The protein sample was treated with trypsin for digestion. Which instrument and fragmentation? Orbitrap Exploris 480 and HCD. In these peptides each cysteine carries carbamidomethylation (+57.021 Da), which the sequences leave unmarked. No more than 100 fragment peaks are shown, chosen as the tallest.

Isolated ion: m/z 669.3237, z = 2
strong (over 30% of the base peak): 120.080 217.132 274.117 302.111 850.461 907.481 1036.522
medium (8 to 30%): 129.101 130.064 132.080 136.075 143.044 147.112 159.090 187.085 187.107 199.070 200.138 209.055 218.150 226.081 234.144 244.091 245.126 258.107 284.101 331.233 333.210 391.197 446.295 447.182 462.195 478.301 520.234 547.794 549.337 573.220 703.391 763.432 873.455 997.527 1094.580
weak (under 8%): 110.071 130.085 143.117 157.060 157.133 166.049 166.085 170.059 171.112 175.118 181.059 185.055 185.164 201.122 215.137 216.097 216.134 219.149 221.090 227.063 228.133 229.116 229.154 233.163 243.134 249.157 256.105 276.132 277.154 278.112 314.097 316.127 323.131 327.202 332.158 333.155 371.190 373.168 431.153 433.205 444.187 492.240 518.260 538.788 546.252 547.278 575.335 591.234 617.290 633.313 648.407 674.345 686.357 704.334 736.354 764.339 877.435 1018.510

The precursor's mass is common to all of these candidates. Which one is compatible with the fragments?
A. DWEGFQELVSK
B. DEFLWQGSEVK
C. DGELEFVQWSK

The answer is A, DWEGFQELVSK.

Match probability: 99%
Fragment matches:
- 120.080: imm. F
- 129.101: y1-H2O
- 130.085: y1-NH3
- 147.112: y1
- 159.090: imm. W
- 216.134: y2-H2O
- 234.144: y2
- 274.117: a2
- 284.101: b2-H2O
- 302.111: b2
- 333.155: internal-GFQ
- 333.210: y3
- 371.190: internal-QEL
- 431.153: b3
- 446.295: y4
- 462.195: internal-EGFQ
- 518.260: internal-FQEL
- 575.335: y5
- 703.391: y6
- 850.461: y7
- 907.481: y8
- 1018.510: y9-H2O
- 1036.522: y9